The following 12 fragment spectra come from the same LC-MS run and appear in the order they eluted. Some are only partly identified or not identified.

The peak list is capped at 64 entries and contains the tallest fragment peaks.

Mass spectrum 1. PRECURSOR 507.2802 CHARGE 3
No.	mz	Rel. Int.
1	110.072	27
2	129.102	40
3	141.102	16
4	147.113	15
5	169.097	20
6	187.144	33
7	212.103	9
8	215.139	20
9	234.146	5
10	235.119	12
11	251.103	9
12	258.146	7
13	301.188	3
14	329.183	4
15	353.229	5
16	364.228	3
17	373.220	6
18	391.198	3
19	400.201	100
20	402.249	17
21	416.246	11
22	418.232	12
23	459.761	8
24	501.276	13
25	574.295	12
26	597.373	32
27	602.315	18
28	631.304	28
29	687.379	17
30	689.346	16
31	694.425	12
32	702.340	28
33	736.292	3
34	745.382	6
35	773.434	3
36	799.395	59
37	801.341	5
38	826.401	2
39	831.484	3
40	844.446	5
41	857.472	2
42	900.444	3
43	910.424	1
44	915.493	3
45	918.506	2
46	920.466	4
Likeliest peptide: VRLVEPHSPSPSSK [99%]
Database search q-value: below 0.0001
What each peak is:
m/z 110.072: Imm-H
m/z 129.102: y1-H2O
m/z 147.113: y1
m/z 234.146: y2
m/z 416.246: b7^2+
m/z 418.232: y4
m/z 459.761: b8^2+
m/z 501.276: p-H2O^3+
m/z 597.373: b5
m/z 602.315: y6
m/z 689.346: y7
m/z 694.425: b6
m/z 826.401: y8
m/z 831.484: b7
m/z 918.506: b8
Probably co-isolated: ITPAEETPR (2+, m/z 507.27): b2 215.139, y3 373.220, y5 631.304, y6 702.340, y7 799.395, y8 900.444

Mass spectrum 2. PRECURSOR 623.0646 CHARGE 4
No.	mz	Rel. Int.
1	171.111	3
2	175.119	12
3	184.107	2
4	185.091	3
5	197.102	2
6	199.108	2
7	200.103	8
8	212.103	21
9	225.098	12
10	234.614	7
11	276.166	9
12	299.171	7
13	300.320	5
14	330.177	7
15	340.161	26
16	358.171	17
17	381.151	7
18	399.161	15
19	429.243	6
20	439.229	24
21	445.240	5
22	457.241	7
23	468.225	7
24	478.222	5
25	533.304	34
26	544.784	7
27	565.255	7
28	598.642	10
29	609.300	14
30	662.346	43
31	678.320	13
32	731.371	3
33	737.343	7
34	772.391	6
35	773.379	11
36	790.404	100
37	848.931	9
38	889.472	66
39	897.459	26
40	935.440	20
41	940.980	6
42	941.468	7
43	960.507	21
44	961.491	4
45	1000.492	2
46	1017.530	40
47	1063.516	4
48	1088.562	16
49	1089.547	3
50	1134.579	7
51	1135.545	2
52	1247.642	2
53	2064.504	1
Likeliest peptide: HSSSPLSPGGPTHLAKPTATSSSER [99%]
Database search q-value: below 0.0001 | Protein: Nuclear receptor corepressor 2 (Ncor2, Q9WU42)
What each peak is:
m/z 175.119: y1
m/z 197.102: a2
m/z 212.103: int(PGG)
m/z 225.098: b2
m/z 381.151: b4-H2O
m/z 399.161: b4
m/z 468.225: y9^2+
m/z 478.222: y4
m/z 565.255: y5
m/z 598.642: y18^3+
m/z 609.300: b6
m/z 678.320: b7-H2O
m/z 737.343: y7
m/z 772.391: b24^3+
m/z 848.931: y17^2+
m/z 897.459: y18^2+
m/z 935.440: y9
m/z 940.980: y19^2+
m/z 1089.547: y22^2+
m/z 1134.579: y11
m/z 1247.642: y12
Probably co-isolated: GTAGAVQEGSITR (2+, m/z 623.82): y2 276.166, b5 358.171, b6 457.241, y5 533.304, y6 662.346, y7 790.404, y8 889.472, y9 960.507, y10 1017.530, y11 1088.562

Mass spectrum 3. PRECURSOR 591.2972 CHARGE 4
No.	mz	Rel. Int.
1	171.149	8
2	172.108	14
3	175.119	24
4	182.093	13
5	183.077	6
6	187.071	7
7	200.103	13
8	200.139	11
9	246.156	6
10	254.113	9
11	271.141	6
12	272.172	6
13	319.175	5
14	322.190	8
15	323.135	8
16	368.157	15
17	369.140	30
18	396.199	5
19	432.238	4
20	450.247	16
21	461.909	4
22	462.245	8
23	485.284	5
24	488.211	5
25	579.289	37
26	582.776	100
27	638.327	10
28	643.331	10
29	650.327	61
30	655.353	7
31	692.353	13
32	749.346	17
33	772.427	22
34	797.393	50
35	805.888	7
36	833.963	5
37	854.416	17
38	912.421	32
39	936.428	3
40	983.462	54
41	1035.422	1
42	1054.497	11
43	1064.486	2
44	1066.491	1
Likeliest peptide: QQRLEPLYNRYEEPNAWR [90%]
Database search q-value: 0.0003 | Protein: ATP-dependent RNA helicase DHX8 (Dhx8, A2A4P0)
What each peak is:
m/z 175.119: y1
m/z 319.175: b5-H2O^2+
m/z 396.199: b3-NH3
m/z 432.238: y3
m/z 638.327: b5-NH3
m/z 643.331: y5
m/z 655.353: b5
m/z 749.346: y11^2+
m/z 805.888: y12^2+
m/z 854.416: y13^2+
m/z 1064.486: y8
Probably co-isolated: QAADFAEQFR (2+, m/z 591.78): b2 200.103, b3 271.141, y2 322.190, y3 450.247, y4 579.289, y5 650.327, y6 797.393, y7 912.421, y8 983.462, y9 1054.497

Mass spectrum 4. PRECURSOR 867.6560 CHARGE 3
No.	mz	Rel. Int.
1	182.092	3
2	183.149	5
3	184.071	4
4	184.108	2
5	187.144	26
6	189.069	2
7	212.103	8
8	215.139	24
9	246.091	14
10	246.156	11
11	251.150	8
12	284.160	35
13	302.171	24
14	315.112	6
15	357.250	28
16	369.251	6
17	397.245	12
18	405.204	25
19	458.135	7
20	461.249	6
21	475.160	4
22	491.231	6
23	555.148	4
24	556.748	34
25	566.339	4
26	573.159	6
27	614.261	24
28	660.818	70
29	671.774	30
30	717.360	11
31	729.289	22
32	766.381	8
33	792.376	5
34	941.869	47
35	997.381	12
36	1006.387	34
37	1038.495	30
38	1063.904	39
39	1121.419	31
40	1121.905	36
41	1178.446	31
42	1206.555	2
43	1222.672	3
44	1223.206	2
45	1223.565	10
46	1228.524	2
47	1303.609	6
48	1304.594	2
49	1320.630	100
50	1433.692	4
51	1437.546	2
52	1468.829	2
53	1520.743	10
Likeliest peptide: GGMNDDEDFYDDDMGDGGGGSYRR [90%]
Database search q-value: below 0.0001 | Protein: Zinc finger CCCH domain-containing protein 4 (Zc3h4, Q6ZPZ3)
What each peak is:
m/z 189.069: int(GM)
m/z 246.091: b3
m/z 405.204: y8^2+
m/z 458.135: b5-NH3
m/z 475.160: b5
m/z 491.231: y10^2+
m/z 556.748: y11^2+
m/z 573.159: b6-NH3
m/z 614.261: y12^2+
m/z 671.774: y13^2+
m/z 729.289: y14^2+
m/z 792.376: y8-NH3
m/z 941.869: y17^2+
m/z 997.381: y18-H2O^2+
m/z 1006.387: y18^2+
m/z 1063.904: y19^2+
m/z 1121.419: y20^2+
m/z 1178.446: y21^2+
Probably co-isolated: TISLPNAGQSAAYQASR (2+, m/z 867.94): b2 215.139, b3 302.171, y4 461.249, y7 766.381, y10 1038.495, y13 1320.630, y15 1520.743

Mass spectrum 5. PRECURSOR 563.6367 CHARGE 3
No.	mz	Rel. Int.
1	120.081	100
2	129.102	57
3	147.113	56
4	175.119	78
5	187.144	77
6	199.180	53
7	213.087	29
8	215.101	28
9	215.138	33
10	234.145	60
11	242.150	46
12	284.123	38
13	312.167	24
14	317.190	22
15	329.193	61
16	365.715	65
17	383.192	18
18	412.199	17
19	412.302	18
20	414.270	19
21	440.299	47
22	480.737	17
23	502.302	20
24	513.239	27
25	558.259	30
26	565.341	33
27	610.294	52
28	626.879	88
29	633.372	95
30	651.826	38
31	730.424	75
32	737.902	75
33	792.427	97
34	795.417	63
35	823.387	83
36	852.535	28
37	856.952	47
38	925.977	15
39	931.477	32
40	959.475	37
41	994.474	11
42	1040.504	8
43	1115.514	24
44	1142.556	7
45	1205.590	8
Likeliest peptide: VDTEGRTSLPPTFIR [90%]
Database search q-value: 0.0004 | Protein: Sal-like protein 4 (Sall4, Q8BX22)
What each peak is:
m/z 120.081: Imm-F
m/z 175.119: y1
m/z 215.101: b2
m/z 317.190: y5^2+
m/z 365.715: y6^2+
m/z 633.372: y5
m/z 730.424: y6
m/z 737.902: y13^2+
m/z 795.417: y14^2+
m/z 931.477: a9
m/z 959.475: b9

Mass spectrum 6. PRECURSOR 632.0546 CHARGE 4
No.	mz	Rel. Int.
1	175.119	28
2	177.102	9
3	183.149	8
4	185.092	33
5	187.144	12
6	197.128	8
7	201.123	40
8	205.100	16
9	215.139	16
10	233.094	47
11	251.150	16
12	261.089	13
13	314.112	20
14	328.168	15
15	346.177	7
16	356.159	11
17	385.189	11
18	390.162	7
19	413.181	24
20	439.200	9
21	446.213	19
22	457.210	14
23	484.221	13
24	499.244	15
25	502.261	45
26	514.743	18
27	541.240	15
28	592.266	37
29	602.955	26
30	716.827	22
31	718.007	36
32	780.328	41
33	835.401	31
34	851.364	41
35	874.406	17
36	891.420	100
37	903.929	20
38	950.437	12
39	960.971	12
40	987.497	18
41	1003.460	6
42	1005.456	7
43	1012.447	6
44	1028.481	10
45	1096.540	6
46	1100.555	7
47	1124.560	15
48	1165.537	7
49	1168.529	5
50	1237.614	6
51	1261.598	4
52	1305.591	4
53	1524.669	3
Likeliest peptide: EMITMLHYDLLHHPYEPSGNK [90%]
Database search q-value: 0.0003
What each peak is:
m/z 185.092: int(PS)
m/z 187.144: int(IT-CO)
m/z 197.128: int(IT-H2O)
m/z 215.139: int(IT)
m/z 233.094: a2
m/z 251.150: int(LH)
m/z 261.089: b2
m/z 346.177: a3
m/z 356.159: b3-H2O
m/z 390.162: int(PYE)
m/z 446.213: y8^2+
m/z 457.210: b4-H2O
m/z 502.261: y5
m/z 514.743: y9^2+
m/z 602.955: y15^3+
m/z 718.007: y18^3+
m/z 835.401: y14^2+
m/z 891.420: y8
m/z 903.929: y15^2+
m/z 1003.460: b16-H2O^2+
m/z 1028.481: y9
m/z 1165.537: y10
m/z 1261.598: y11-NH3

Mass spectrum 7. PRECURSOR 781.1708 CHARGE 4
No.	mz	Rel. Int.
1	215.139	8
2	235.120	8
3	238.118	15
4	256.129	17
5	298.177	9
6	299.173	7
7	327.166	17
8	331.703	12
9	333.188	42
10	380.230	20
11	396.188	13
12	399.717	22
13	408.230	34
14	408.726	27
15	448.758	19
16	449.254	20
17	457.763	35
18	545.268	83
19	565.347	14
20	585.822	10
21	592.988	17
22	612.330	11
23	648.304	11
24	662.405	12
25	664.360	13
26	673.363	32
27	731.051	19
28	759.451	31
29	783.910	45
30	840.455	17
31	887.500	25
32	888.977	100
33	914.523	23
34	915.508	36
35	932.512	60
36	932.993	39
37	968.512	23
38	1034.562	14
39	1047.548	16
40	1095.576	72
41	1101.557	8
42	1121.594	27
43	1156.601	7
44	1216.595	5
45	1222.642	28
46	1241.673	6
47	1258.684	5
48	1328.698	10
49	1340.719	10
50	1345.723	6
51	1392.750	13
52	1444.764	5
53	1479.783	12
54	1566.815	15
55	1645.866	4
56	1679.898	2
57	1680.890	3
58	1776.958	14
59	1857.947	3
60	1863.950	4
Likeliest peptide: QAKLPHASVPSAASPLSSGLTSFTLKPDGTR [90%]
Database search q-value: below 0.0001 | Protein: Sal-like protein 4 (Sall4, Q8BX22)
What each peak is:
m/z 215.139: int(LT)
m/z 235.120: int(PH)
m/z 238.118: int(PSA-H2O)
m/z 256.129: int(PSA)
m/z 298.177: int(SPL)
m/z 327.166: int(PSAA)
m/z 333.188: y3
m/z 408.230: b8-H2O^2+
m/z 408.726: b8-NH3^2+
m/z 457.763: b9-H2O^2+
m/z 545.268: y5
m/z 585.822: b12-NH3^2+
m/z 592.988: y17^3+
m/z 664.360: b14-H2O^2+
m/z 673.363: y6
m/z 783.910: y15^2+
m/z 840.455: y16^2+
m/z 887.500: y8
m/z 888.977: y17^2+
m/z 914.523: b9-H2O
m/z 915.508: b9-NH3
m/z 1034.562: y9
m/z 1095.576: y22^2+
m/z 1121.594: y10
m/z 1222.642: y11
m/z 1241.673: b13-NH3
m/z 1258.684: b13
m/z 1328.698: b14-NH3
m/z 1345.723: b14
m/z 1392.750: y13
m/z 1479.783: y14
m/z 1566.815: y15
m/z 1679.898: y16
m/z 1680.890: y16 isotope
m/z 1776.958: y17

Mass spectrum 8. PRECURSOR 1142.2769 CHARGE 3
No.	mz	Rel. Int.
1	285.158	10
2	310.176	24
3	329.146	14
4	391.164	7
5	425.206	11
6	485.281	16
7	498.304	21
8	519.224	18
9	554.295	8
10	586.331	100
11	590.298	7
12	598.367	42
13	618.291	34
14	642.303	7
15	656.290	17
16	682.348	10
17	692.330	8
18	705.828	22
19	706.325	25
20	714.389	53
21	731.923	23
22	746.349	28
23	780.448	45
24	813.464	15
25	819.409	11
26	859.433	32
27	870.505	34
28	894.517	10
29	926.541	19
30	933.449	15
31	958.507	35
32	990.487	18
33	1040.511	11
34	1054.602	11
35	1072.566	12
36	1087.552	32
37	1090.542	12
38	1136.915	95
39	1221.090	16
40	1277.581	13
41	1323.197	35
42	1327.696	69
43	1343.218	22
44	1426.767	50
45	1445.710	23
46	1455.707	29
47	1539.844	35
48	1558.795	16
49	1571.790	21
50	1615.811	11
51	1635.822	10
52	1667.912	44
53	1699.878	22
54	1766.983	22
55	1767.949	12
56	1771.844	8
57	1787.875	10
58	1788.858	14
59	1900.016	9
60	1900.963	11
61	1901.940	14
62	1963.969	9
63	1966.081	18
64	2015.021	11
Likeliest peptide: IRLDQDRLPIIEPVINEESEGIDHNIQIR [60%]
What each peak is:
m/z 498.304: b4
m/z 731.923: b12^2+
m/z 780.448: y6
m/z 1323.197: b23^2+

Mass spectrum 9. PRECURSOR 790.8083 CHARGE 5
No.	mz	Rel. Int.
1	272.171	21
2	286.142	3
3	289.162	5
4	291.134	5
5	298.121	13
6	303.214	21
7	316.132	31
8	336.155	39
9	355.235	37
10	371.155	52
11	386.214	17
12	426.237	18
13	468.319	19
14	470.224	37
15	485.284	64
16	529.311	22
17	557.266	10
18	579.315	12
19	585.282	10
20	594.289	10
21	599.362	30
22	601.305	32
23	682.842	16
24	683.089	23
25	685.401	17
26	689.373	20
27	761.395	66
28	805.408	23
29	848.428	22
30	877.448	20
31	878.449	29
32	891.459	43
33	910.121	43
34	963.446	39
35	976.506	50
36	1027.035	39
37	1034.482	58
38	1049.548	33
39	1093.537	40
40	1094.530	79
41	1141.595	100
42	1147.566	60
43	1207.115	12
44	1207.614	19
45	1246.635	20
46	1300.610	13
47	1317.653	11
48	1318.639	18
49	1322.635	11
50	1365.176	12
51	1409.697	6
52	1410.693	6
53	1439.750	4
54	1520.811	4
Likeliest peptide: ILQLMPQLSPTPSMMPSPNSHAAGFKGFGLEGVPEKR [90%]
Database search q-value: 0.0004 | Protein: Transcription factor 20 (Tcf20, Q9EPQ8)
What each peak is:
m/z 286.142: int(SPT)
m/z 298.121: int(PSM-H2O)
m/z 303.214: y2
m/z 316.132: int(PSM)
m/z 355.235: b3
m/z 426.237: int(PQLS)
m/z 468.319: b4
m/z 529.311: y4
m/z 599.362: b5
m/z 685.401: y6
m/z 761.395: y22^3+
m/z 910.121: y26^3+
m/z 1049.548: y20^2+
m/z 1141.595: y22^2+
m/z 1207.115: y23^2+
m/z 1207.614: y23^2+ isotope
m/z 1317.653: b25^2+
Probably co-isolated: TAYVLADVMDDQLK (2+, m/z 791.40): b3 336.155, y8 963.446, y9 1034.482, y10 1147.566, y11 1246.635, y12 1409.697

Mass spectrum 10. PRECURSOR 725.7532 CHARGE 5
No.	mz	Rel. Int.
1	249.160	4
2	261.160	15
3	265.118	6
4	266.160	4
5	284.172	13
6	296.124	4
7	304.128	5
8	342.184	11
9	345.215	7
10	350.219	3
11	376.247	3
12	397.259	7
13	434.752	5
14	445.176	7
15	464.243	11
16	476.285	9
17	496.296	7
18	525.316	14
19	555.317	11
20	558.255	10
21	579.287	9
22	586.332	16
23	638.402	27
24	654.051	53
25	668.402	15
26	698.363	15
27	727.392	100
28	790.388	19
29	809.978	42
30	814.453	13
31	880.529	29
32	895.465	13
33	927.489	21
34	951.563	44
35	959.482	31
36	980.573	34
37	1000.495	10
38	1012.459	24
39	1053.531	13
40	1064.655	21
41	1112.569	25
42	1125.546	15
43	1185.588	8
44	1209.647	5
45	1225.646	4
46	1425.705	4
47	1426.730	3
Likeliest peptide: KYFDSELELMTYINENWDRLHPGELADTPK [60%]
What each peak is:
m/z 345.215: y3
m/z 464.243: y9^2+
m/z 790.388: y20^3+
m/z 927.489: y9
m/z 1012.459: b8
m/z 1125.546: b9
Probably co-isolated: DTPMLPKDTILAELLQIHK (3+, m/z 726.07): y2 284.172, y3 397.259, b4 445.176, y4 525.316, b5 558.255, y5 638.402, y7 880.529, y8 951.563, b10 1112.569, b11 1225.646

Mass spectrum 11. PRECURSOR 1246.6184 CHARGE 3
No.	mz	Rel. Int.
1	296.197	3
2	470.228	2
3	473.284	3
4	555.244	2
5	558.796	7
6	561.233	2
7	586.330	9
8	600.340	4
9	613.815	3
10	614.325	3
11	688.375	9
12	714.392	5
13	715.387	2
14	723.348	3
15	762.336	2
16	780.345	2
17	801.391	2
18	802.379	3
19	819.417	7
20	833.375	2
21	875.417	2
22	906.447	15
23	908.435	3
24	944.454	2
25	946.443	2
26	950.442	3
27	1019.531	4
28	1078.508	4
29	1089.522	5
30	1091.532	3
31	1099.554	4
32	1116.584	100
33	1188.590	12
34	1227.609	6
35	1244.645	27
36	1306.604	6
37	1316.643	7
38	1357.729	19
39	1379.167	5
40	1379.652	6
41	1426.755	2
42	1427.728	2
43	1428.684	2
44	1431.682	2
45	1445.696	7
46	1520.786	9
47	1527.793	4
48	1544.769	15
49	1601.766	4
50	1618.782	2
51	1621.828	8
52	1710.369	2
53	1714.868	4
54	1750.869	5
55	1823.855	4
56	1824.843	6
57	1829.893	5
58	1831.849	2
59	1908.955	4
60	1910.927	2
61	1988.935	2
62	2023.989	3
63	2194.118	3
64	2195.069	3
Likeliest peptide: ISIESACEKQVQEVGLDGTETYLQPLSMSQNLAR [99%]
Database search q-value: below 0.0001 | Protein: Mediator of RNA polymerase II transcription subunit 17 (Med17, Q8VCD5)
What each peak is:
m/z 296.197: b3-H2O
m/z 473.284: y4
m/z 558.796: y10^2+
m/z 613.815: y11-H2O^2+
m/z 688.375: y6
m/z 723.348: b13^2+
m/z 801.391: b15^2+
m/z 802.379: y7-NH3
m/z 819.417: y7
m/z 833.375: b8
m/z 906.447: y8
m/z 944.454: b9-NH3
m/z 1019.531: y9
m/z 1089.522: b10
m/z 1099.554: y10-NH3
m/z 1116.584: y10
m/z 1188.590: b11
m/z 1227.609: y11-NH3
m/z 1244.645: y11
m/z 1316.643: b12
m/z 1357.729: y12
m/z 1428.684: b13-NH3
m/z 1445.696: b13
m/z 1520.786: y13
m/z 1544.769: b14
m/z 1601.766: b15
m/z 1621.828: y14
m/z 1714.868: b16
m/z 1750.869: y15
m/z 1829.893: b17
m/z 1908.955: y17
m/z 2023.989: y18
m/z 2194.118: y20

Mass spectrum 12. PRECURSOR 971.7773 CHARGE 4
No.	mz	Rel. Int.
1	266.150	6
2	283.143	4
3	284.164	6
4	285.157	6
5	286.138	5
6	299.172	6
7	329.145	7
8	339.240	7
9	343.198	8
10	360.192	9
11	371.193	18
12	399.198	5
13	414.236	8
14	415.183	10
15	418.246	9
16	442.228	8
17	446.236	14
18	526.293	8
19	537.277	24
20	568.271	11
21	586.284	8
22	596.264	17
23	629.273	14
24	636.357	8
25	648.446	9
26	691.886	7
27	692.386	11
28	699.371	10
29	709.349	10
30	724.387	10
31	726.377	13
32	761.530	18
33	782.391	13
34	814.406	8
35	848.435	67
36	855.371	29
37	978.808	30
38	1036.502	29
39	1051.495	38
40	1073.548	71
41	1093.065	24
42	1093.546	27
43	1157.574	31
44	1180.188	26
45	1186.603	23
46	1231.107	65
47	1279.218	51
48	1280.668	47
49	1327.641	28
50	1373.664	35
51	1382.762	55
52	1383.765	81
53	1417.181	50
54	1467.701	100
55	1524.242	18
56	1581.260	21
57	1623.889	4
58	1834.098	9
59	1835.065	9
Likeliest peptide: VEGEVDPEPVYIPTPSVIEPIKPLVLPQPDLSSTTK [85%]
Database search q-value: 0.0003 | Protein: MAX gene-associated protein (Mga, A2AWL7)
What each peak is:
m/z 286.138: b3
m/z 339.240: int(PIK)
m/z 360.192: int(PVY)
m/z 415.183: b4
m/z 537.277: y10^2+
m/z 586.284: int(PEPVY)
m/z 629.273: b6
m/z 636.357: y6
m/z 648.446: int(PIKPLV)
m/z 699.371: int(PEPVYI)
m/z 848.435: y8
m/z 855.371: b8
m/z 1051.495: b10
m/z 1073.548: y10
m/z 1180.188: y22^2+
m/z 1186.603: b22-NH3^2+
m/z 1279.218: y24^2+
m/z 1327.641: b12

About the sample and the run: In terms of species, the sample is from Mus musculus. Recorded for this sample: material: nuclear extract; extract: GFP-trap immunoprecipitate. Proteins were proteolysed with trypsin. Spectra were recorded on Q Exactive HF-X using HCD fragmentation.